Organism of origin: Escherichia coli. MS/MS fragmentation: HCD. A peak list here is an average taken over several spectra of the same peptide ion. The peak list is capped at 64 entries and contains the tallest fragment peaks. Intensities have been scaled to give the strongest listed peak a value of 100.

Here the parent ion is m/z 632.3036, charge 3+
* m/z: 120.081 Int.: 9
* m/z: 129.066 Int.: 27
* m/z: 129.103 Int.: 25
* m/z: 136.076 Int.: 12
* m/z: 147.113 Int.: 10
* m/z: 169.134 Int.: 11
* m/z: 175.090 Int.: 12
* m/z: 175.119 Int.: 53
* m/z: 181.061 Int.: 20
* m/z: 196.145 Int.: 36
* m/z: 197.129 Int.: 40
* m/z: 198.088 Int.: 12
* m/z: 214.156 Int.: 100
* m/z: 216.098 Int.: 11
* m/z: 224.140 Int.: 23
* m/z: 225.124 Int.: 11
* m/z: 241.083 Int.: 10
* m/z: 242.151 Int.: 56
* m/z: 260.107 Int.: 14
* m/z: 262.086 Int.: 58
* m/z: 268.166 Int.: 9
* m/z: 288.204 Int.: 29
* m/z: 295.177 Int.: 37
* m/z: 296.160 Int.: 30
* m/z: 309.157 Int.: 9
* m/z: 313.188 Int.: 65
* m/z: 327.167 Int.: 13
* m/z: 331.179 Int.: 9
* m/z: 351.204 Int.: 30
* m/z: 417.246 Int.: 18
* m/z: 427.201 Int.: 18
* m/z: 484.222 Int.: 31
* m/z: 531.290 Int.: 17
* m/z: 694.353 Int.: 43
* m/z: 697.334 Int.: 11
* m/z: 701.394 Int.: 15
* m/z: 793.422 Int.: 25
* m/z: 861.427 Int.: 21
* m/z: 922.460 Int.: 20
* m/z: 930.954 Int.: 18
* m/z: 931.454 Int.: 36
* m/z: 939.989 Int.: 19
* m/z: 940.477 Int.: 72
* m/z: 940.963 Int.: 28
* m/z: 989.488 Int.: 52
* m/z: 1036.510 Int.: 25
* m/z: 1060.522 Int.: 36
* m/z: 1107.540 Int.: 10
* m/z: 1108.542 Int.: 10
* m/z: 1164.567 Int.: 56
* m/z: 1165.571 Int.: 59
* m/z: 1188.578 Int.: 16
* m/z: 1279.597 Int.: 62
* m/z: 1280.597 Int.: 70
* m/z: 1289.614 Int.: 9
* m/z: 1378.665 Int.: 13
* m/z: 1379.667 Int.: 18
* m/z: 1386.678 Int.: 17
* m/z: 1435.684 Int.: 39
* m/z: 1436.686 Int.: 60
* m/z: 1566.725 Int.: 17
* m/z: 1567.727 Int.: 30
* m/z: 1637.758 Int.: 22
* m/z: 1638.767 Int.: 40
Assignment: QIAM(ox)GVDGANEVYNEIR, 99%
Modifications: oxidation on M4 | Chemical formula: C79H127N23O29S | Calculated monoisotopic mass: 1893.8891 Da | Explained intensity: 54% | Bonds covered: 15 of 16 | Protein's organism: Escherichia coli
Identified fragments:
mz,ion
175.12,y1
288.20,y2
417.25,y3
531.29,y4
694.35,y5
793.42,y6
922.46,y7
1036.51,y8
1107.54,y9
1164.57,y10
1279.60,y11
1378.67,y12
1435.68,y13
242.15,b2
313.19,b3
224.14,b2-18
225.12,b2-17
295.18,b3-18
296.16,b3-17
214.16,a2
129.07,internal-GA
136.08,imm(Y)
1108.54,y9 iso1
1165.57,y10 iso1
1280.60,y11 iso1
1379.67,y12 iso1
1436.69,y13 iso1